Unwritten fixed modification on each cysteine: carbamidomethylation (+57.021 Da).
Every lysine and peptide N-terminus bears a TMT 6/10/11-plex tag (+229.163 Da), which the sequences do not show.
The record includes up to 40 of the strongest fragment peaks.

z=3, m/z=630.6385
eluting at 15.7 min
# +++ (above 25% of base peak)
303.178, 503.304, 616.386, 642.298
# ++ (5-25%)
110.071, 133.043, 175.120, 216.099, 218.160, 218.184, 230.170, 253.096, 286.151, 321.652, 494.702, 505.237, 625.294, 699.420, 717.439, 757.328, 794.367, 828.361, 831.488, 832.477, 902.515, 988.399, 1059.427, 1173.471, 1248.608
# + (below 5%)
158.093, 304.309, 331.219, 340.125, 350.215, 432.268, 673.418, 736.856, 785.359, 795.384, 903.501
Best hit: TTALTNACADHSDQR, secure, 99%
Modifications: only the fixed ones | Elemental formula: C72[13C]4H125N24[15N]O29S | Precursor mass error: +1.9 ppm | Intensity explained: 90%
Peak identities: 303.178 is y2, 616.386 is b4, 503.304 is b3, 642.298 is y5, 794.367 is b13(2+), 828.361 is y7, 717.439 is b5, 988.399 is y8, 110.071 is imm(H), 831.488 is b6, 902.515 is b7, 133.043 is imm(C(cam)), 757.328 is y6, 505.237 is y4, 1248.608 is b10, 175.120 is y1, 699.420 is b5-H2O, 1059.427 is y9, 1173.471 is y10, 216.099 is internal-TN, 253.096 is internal-DH, 321.652 is y5(2+), 230.170 is whole tag, 494.702 is y8(2+), 286.151 is y2-NH3, 340.125 is internal-DHS, 432.268 is b2, 736.856 is b12(2+), 158.093 is y1-NH3, 785.359 is b13-H2O(2+), 331.219 is b1

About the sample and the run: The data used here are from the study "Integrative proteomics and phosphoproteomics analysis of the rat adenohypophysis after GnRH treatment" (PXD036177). Sample organism: Rattus norvegicus. The sample: material: adenohypophysis; multiplexed conditions: negative control and GnRH (gonadorelin) treated. Protease: trypsin. Data were collected with HCD fragmentation on Q Exactive HF.